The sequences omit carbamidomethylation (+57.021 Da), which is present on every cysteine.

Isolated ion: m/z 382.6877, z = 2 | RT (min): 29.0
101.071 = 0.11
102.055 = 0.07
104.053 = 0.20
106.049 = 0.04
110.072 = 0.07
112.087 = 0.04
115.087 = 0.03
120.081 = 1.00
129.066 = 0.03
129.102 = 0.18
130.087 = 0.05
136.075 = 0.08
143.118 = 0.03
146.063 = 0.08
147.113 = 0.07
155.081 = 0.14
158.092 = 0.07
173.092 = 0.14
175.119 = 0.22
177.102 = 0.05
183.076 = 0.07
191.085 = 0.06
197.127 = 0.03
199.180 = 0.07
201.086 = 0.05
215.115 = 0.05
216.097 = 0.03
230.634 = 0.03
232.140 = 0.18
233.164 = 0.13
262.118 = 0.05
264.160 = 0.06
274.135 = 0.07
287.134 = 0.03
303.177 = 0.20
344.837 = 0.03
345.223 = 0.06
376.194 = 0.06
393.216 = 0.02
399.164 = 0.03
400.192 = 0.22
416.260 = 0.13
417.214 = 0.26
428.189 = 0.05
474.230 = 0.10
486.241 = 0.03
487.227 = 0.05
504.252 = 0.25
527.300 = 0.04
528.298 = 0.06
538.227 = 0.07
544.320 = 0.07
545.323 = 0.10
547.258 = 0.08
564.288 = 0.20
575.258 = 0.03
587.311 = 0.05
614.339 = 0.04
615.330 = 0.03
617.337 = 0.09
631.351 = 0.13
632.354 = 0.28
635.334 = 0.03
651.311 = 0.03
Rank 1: EAFNAGR
Reliability: very strong
Chemical formula: C32H49N11O11
Monoisotopic mass: 763.3613 Da
Error: -0.6 ppm
Cleavages seen: 4 of 6
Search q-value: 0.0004
Precursor neutral mass: 763.361 Da
Assigned peaks: 101.07 is int. AG-CO, 102.06 is a(1), 112.09 is imm R-NH3, 120.08 is imm F, 129.07 is int. AG, 158.09 is y(1)-NH3, 173.09 is a(2), 175.12 is y(1), 183.08 is b(2)-H2O, 201.09 is b(2), 215.12 is y(2)-NH3, 232.14 is y(2), 262.12 is int. FN, 274.14 is y(5)-NH3++, 303.18 is y(3), 400.19 is y(4)-NH3, 547.26 is y(5)-NH3, 564.29 is y(5)

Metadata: The biological material was derived from Mus musculus. Experimental condition: genotype: wild type; material: bladder; extract: integral membrane fraction (carbonate-extracted); time: adult. Peptides were produced with trypsin as the protease.